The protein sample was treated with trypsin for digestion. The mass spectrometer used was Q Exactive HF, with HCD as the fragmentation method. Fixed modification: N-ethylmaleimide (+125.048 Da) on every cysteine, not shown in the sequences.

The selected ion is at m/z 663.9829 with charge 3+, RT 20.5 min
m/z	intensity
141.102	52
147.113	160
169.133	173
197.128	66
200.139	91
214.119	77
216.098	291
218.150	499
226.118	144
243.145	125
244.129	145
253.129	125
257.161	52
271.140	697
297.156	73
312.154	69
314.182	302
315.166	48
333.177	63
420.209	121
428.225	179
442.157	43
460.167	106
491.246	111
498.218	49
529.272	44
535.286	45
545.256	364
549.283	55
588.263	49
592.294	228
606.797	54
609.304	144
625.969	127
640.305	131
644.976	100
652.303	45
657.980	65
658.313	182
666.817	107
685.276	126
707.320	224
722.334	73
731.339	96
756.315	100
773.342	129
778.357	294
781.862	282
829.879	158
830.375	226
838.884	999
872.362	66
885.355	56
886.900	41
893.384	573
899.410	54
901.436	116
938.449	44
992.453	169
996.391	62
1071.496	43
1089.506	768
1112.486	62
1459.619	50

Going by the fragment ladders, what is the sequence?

Converting the precursor at m/z 663.9829 (3+) to neutral mass gives 1988.927 Da.

For the y series, read from the C-terminus and start from water plus a proton (19.018):
y1 147.113: +128.095 = K
y2 218.150: +71.037 = A
y3 333.177: +115.027 = D
y4 420.209: +87.032 = S
y5 491.246: +71.037 = A
y6 592.294: +101.048 = T
y7 707.320: +115.026 = D
y8 778.357: +71.037 = A
y9 893.384: +115.027 = D
y10 992.453: +99.069 = V
y11 1089.506: +97.053 = P
From the end of the y ladder to the whole peptide (MH+): 900.43 = an unassigned stretch

The b series is read from the N-terminus and starts from a proton (1.007):
b 314.182: +313.175 = an unassigned stretch
b 428.225: +114.043 = N
b 529.272: +101.047 = T
b 658.313: +129.041 = E
b 773.342: +115.029 = D
b 901.436: +128.094 = K

What the steps support is <313.175>NTEDKPVDADTASDAK; they leave the rest open.

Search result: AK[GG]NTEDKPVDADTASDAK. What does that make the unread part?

AK[GG] accounts for the 313.175 gap (calc. 313.175).
Total: 1988.929 Da calculated, 1988.927 Da from the precursor.

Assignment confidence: 99%
Fragment assignments:
147.113 y(1)
218.150 y(2)
333.177 y(3)
420.209 y(4)
491.246 y(5)
592.294 y(6)
707.320 y(7)
778.357 y(8)
893.384 y(9)
992.453 y(10)
1089.506 y(11)
545.256 y(11)^2
609.304 y(12)^2
666.817 y(13)^2
731.339 y(14)^2
781.862 y(15)^2
838.884 y(16)^2
314.182 b(2)
428.225 b(3)
529.272 b(4)
658.313 b(5)
773.342 b(6)
901.436 b(7)
549.283 b(9)^2
606.797 b(10)^2
886.900 b(16)^2
200.139 y(2)-H2O
315.166 y(3)-H2O
1071.496 y(11)-H2O
722.334 y(14)-H2O^2
829.879 y(16)-H2O^2
830.375 y(16)-NH3^2
297.156 b(2)-NH3
640.305 b(5)-H2O
756.315 b(6)-NH3
657.980 prec-H2O^3
169.133 int. PV-CO
197.128 int. PV
216.098 int. NT
244.129 int. DK
312.154 int. PVD
460.167 int. NTED
498.218 int. PVDAD